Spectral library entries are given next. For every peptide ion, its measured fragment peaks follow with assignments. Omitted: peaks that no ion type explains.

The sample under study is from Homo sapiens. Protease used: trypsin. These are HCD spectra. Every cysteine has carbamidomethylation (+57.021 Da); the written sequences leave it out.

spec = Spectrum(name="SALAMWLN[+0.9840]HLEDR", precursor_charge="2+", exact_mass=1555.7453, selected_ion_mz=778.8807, mz_array=[110.0719,131.0817,157.1336,158.0927,159.0765,159.0917,175.1193,185.1288,203.0850,223.1553,251.1507,254.1506,256.1673,272.1599,290.1480,315.2039,318.1277,325.1875,343.1979,366.1775,389.1632,419.1892,456.2258,474.2392,495.2209,532.2723,642.3063,651.3176,652.3104,660.3176,669.3325,766.3474,767.3373,784.3594,879.4261,897.4437,1065.5155,1083.5245,1196.5565,1214.5664,1285.5955], intensity_array=[35,57,28,22,91,103,282,52,22,19,32,67,17,326,170,40,63,121,159,23,26,64,34,54,30,91,34,35,10,37,999,59,59,384,55,237,49,146,16,79,31], annotation=["Imm-H","a2","int(AL-CO)","y1-NH3","b2","Imm-W","y1","int(AL)","int(AM)","int(HL-CO)","int(HL)","b3-H2O","int(ALA)","b3","y2","a4","int(MW)","b4-H2O","b4","int(LN[+0.9840]H)","int(AMW)","y3","b5-H2O","b5","int(N[+0.9840]HLE)","y4","b6-H2O","y5-H2O","y5-NH3","b6","y5","y6-H2O","y6-NH3","y6","y7-H2O","y7","y8-H2O","y8","y9-H2O","y9","y10"])
Est. probability: 0.99